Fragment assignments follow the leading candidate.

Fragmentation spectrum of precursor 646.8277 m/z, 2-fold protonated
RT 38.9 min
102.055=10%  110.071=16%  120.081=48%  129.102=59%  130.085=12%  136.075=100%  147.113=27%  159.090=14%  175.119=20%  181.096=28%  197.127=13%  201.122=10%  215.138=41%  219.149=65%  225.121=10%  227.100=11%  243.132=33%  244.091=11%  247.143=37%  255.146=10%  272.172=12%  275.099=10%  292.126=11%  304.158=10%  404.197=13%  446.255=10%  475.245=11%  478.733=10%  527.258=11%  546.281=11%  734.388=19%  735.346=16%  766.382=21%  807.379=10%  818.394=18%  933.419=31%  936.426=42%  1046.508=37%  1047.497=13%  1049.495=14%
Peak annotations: a2 (219.149) | y1-18 (129.102) | imm F (120.081) | y10 (1046.508) | b2 (247.143) | y9 (933.419) | y1 (147.113) | b8 (818.394) | y1-17 (130.085) | y5 (546.281) | y4 (475.245) | imm E (102.055)
Assignment: FVIDSNAAAQEK (confidence 90%)
Elemental formula: C56H89N15O20; Matched intensity: 40%; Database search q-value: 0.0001; Observed mass: 1291.641 Da; Residues whose order the peaks leave open: F1-V2, D4-A7, A9-E11

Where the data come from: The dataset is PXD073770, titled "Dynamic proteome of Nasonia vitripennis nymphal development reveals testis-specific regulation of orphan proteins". The sample originates from Nasonia vitripennis. The digestion used trypsin. The instrument in this experiment was Q Exactive HF.